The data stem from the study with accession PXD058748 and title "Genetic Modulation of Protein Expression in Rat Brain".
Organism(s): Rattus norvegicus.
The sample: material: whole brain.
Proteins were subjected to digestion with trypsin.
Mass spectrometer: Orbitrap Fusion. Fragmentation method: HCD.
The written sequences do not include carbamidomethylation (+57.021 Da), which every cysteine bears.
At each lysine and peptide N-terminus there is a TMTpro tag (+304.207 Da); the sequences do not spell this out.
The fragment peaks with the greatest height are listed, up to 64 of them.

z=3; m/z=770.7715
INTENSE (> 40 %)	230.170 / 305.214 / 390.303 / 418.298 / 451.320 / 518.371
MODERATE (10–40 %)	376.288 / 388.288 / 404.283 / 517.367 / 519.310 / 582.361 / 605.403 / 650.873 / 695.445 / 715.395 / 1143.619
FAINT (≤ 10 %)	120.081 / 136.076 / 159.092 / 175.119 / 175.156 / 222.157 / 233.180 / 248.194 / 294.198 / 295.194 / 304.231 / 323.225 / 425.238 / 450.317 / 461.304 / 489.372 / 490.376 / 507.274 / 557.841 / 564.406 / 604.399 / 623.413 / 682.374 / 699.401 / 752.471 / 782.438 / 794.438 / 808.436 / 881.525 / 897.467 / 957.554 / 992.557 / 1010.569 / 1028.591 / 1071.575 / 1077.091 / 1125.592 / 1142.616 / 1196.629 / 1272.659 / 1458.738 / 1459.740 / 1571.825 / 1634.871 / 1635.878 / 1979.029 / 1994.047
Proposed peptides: {"VDYKADEWLMK": "very high, 99%"}
Mods: only the fixed ones
Chemical formula: C88[13C]21H171N17[15N]6O28S
Theoretical neutral mass: 2309.2911 Da
Error: +0.7 ppm
Intensity explained: 40%
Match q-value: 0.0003
Peak assignments: {"Imm-Y": 136.08, "Imm-W": 159.09, "whole tag": 305.21, "a1": 376.29, "b1": 404.28, "y1": 451.32, "b2": 519.31, "b4^2+": 557.84, "y2": 582.36, "b6^2+": 650.87, "b3": 682.37, "y3": 695.45, "b7^2+": 715.40, "internal-DYKA": 782.44, "b8^2+": 808.44, "y4": 881.53, "y5-18": 992.56, "y5": 1010.57, "y6": 1125.59, "y7": 1196.63}